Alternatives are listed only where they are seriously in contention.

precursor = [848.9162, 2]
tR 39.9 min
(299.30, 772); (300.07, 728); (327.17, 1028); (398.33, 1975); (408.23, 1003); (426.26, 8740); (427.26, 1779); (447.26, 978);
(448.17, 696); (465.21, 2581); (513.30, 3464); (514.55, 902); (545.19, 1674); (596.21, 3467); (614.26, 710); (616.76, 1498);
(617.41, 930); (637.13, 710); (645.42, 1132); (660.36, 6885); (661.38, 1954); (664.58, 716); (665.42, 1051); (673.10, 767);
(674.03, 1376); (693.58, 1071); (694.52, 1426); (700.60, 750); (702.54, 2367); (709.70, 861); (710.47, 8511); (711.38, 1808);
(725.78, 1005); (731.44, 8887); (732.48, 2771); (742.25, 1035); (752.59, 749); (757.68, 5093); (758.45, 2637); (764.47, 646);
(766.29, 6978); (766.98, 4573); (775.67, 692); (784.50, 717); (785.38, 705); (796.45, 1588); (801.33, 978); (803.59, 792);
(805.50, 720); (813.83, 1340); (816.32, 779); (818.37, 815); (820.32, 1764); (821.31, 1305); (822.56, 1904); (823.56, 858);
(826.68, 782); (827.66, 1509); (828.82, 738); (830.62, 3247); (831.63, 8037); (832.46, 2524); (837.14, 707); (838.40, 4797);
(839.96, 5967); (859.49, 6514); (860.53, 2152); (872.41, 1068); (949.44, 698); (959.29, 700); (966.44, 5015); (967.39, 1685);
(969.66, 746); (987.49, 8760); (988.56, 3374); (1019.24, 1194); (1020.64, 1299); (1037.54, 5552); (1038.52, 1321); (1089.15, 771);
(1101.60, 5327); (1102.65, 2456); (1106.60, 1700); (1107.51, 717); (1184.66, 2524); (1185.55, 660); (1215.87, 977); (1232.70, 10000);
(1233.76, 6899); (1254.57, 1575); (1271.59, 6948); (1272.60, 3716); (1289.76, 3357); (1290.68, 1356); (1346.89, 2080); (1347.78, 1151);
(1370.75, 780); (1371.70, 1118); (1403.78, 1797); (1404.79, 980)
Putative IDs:
  [Carbamidomethyl]-RLVSFAQQNMGGGQF - 0.70
Precursor neutral mass: 1695.818 Da
Matched peaks: a2 at 299.30; b2 at 327.17; a3 at 398.33; y4 at 408.23; b3 at 426.26; b3 isotope at 427.26; y5-H2O at 447.26; y5 at 465.21; b4 at 513.30; y6 at 596.21; b5 at 660.36; b5 isotope at 661.38; b12^2 at 674.03; b13^2 at 702.54; y7 at 710.47; y7 isotope at 711.38; b6 at 731.44; b6 isotope at 732.48; y8 at 838.40; p-H2O^2 at 839.96; b7 at 859.49; b7 isotope at 860.53; y9-NH3 at 949.44; y9 at 966.44; y9 isotope at 967.39; b8-H2O at 969.66; b8 at 987.49; b8 isotope at 988.56; y10 at 1037.54; y10 isotope at 1038.52; b9 at 1101.60; b9 isotope at 1102.65; y11 at 1184.66; y11 isotope at 1185.55; b10 at 1232.70; b10 isotope at 1233.76; y12-NH3 at 1254.57; y12 at 1271.59; y12 isotope at 1272.60; b11 at 1289.76; b11 isotope at 1290.68; y13 at 1370.75; b13 at 1403.78; b13 isotope at 1404.79

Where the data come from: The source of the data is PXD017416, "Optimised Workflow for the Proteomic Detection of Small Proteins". The sample was obtained from Bacillus subtilis subsp. subtilis str. 168. Sample conditions: strain: 168 trp+; material: cells (intracellular proteins); extract: Lys-C digest; method: LTQ Orbitrap Elite, CID. The method of fragmentation was CID. Fragment m/z values are accurate only to about 0.5.